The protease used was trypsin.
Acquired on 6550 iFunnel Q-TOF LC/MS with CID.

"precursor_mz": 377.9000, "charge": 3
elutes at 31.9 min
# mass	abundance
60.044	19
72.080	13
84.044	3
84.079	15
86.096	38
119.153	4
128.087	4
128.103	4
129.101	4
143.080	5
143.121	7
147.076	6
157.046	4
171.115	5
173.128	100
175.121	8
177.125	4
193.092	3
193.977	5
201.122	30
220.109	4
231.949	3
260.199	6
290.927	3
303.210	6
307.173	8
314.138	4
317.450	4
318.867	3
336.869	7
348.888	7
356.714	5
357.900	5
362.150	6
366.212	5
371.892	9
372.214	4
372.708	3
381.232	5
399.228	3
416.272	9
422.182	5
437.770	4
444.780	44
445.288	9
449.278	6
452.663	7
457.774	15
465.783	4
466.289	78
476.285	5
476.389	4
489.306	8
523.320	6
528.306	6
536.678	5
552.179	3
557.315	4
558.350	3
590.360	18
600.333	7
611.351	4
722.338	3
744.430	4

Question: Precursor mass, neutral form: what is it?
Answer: The calculation (m/z − 1.00728) × 3 returns 1130.678 Da.

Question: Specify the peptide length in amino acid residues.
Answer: 10 amino acid residues.

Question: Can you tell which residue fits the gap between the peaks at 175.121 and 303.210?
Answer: Gap: 128.089 | Match: lysine (K) | Residue mass: 128.095

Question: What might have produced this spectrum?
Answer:
1) SLGLK[+43.0058]TSVKR (confidence 0.90)

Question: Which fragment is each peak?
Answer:
ion	m/z
a1	60.044
immonium V	72.080
immonium K-NH3	84.079
immonium L/I	86.096
a2	173.128
y1	175.121
b2	201.122
y2	303.210
y9³⁺	348.888
precursor-H2O³⁺	371.892
precursor-NH3³⁺	372.214
y6²⁺	381.232
y7²⁺	437.770
y8-NH3²⁺	457.774
y8²⁺	466.289
y4	489.306
y5	590.360
y6-NH3	744.430